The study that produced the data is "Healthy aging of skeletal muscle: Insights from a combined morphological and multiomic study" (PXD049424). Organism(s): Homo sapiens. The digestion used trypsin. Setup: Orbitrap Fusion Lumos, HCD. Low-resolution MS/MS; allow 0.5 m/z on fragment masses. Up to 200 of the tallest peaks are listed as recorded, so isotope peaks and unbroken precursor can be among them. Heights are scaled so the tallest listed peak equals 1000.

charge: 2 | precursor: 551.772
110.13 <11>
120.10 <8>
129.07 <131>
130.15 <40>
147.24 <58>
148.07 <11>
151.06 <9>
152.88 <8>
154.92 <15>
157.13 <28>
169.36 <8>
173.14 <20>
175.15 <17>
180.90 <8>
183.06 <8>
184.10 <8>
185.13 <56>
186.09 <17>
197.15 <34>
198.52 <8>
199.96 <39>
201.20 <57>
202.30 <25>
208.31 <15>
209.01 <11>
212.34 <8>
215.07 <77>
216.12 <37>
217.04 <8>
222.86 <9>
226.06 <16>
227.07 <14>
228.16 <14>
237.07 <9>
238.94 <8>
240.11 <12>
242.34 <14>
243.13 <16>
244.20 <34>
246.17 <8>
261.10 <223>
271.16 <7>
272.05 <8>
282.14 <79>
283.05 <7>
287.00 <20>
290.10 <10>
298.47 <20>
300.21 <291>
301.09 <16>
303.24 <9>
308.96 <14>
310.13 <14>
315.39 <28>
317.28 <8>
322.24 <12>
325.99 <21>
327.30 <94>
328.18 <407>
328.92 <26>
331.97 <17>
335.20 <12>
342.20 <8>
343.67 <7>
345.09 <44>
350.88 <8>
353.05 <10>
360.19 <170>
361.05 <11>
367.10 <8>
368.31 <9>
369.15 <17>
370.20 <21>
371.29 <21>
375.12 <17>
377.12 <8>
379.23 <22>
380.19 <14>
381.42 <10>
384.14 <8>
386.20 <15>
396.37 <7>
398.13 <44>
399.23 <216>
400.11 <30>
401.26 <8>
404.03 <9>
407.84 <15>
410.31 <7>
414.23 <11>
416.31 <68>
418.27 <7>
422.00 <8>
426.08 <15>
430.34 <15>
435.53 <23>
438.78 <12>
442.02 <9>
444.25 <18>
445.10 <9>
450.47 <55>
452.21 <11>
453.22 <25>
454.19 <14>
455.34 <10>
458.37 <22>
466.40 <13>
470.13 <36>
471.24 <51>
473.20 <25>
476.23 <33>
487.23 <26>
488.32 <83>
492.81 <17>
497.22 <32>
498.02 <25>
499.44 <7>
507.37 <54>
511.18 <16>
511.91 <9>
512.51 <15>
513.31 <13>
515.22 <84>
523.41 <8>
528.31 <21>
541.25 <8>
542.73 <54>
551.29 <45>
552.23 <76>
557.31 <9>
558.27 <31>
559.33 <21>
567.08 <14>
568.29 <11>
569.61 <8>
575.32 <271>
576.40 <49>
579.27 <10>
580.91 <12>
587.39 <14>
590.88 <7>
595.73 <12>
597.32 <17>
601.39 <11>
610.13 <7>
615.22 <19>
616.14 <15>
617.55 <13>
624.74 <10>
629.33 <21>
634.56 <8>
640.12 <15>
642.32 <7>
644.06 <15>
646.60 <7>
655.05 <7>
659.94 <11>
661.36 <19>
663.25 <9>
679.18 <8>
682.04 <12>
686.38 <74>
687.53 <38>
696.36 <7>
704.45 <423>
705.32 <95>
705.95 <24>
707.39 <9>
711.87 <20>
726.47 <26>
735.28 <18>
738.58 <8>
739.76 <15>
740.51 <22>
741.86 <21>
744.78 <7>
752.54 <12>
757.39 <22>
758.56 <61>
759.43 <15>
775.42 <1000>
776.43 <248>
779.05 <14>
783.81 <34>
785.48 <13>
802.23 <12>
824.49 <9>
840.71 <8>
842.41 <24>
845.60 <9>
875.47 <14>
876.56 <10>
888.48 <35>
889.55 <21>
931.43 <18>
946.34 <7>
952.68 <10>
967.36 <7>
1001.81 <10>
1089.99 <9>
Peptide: [Formyl]-ADIAESQVNK 0.90
Chemical formula: C45H75N13O19; Matched intensity: 58%; Measured neutral mass: 1101.529 Da
Peaks accounted for: {"775.42": "y7", "704.45": "y6", "328.18": "b3", "300.21": "a3", "575.32": "y5", "776.43": "y7 M+1", "261.10": "y2", "399.23": "b4", "360.19": "y3", "129.07": "y1-H2O", "705.32": "y6 M+1", "488.32": "y4", "215.07": "b2", "686.38": "y6-H2O", "147.24": "y1", "471.24": "y4-NH3", "576.40": "y5 M+1", "687.53": "y6-H2O M+1", "888.48": "y8", "197.15": "b2-H2O", "244.20": "y2-NH3", "558.27": "y5-NH3", "400.11": "b4 M+1", "842.41": "b8", "757.39": "y7-H2O", "528.31": "b5", "371.29": "a4", "889.55": "y8 M+1", "361.05": "y3 M+1"}